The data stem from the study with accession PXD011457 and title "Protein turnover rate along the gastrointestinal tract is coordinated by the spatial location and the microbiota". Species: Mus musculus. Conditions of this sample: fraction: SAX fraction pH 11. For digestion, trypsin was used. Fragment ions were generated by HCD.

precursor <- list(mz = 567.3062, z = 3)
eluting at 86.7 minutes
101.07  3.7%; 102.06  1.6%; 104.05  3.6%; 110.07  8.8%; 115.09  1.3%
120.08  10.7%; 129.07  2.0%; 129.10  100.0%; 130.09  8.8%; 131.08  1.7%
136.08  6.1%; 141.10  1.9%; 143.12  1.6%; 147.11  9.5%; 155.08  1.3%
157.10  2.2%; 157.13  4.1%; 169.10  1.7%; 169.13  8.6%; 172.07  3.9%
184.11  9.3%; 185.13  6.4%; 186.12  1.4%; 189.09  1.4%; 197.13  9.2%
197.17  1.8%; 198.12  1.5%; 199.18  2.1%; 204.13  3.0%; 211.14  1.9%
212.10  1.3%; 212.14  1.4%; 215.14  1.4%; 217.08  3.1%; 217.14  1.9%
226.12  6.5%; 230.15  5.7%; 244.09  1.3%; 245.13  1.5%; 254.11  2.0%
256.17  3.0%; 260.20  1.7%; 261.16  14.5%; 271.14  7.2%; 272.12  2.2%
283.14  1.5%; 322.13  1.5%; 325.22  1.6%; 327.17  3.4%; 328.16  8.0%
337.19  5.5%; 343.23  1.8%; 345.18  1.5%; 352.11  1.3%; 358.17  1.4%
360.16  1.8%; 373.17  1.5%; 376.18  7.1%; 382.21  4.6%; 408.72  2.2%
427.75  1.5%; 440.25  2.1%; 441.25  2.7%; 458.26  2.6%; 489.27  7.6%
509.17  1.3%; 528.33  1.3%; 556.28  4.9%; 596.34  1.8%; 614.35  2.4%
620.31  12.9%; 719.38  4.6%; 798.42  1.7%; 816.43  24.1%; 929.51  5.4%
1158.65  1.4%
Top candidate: [Carbamidomethyl]-VNGVDTKLPVMLDGGK
Reliability: highly likely
PTMs: carbamidomethylation on the N-terminus | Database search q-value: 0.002 | Organism: Mus musculus | Residues the ladder does not order: V4-D5, T6-K7
Fragment matches:
* 147.11 = y1+
* 204.13 = y2+
* 261.16 = y3+
* 131.08 = y3++
* 376.18 = y4+
* 489.27 = y5+
* 620.31 = y6+
* 719.38 = y7+
* 816.43 = y8+
* 408.72 = y8++
* 929.51 = y9+
* 1158.65 = y11+
* 157.10 = b1+
* 271.14 = b2+
* 328.16 = b3+
* 130.09 = y1-NH3+
* 186.12 = y2-H2O+
* 358.17 = y4-H2O+
* 798.42 = y8-H2O+
* 254.11 = b2-NH3+
* 129.10 = a1+
* 169.13 = int. PV-CO
* 172.07 = int. NG
* 189.09 = int. DT-CO
* 197.13 = int. PV
* 211.14 = int. LP
* 212.14 = int. TK-H2O
* 217.08 = int. DT
* 217.14 = int. ML-CO
* 230.15 = int. TK
* 245.13 = int. ML
* 272.12 = int. GVD
* 325.22 = int. TKL-H2O
* 327.17 = int. DTK-H2O
* 343.23 = int. TKL
* 345.18 = int. DTK
* 360.16 = int. MLD
* 373.17 = int. GVDT
* 441.25 = int. LPVM
* 458.26 = int. DTKL
* 556.28 = int. PVMLD
* 104.05 = immonium M